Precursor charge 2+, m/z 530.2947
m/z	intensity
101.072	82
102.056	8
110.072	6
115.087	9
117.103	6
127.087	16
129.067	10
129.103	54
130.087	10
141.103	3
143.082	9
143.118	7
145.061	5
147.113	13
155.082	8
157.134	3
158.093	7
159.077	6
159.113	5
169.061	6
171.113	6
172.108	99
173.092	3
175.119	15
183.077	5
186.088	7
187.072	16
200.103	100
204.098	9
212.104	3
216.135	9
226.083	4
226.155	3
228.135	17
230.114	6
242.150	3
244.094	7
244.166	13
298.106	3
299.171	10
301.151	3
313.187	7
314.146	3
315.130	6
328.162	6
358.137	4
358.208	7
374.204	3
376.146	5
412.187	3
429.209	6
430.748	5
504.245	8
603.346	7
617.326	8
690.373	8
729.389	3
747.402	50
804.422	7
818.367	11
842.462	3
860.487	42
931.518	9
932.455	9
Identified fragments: 147.113 [y1+ +K], 244.166 [y2+ +P], 603.346 [y6+], 690.373 [y7+ +S], 747.402 [y8+ +G], 374.204 [y8++], 860.487 [y9+ +L], 430.748 [y9++], 931.518 [y10+ +A], 129.067 [b1+ +(+57.02)-A], 200.103 [b2+ +A], 313.187 [b3+ +L], 129.103 [y1-H2O+], 130.087 [y1-NH3+], 226.155 [y2-H2O+], 729.389 [y8-H2O+], 101.072 [a1+], 172.108 [a2+], 143.118 [int(LG-CO)], 145.061 [int(GS)], 171.113 [int(LG)], 216.135 [int(SK)], 242.150 [int(ALG)]
Best match: (+57.02)-AALGSGSSKPK
Est. probability: 80%
Measured neutral mass: 1058.575 Da

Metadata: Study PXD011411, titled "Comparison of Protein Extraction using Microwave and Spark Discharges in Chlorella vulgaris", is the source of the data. Sample species: Chlorella vulgaris. Sample details: material: whole cells; treatment: spark discharge; extract: pellet; time: directly processed. The digesting enzyme was trypsin. Instrument and fragmentation method: Q Exactive, HCD.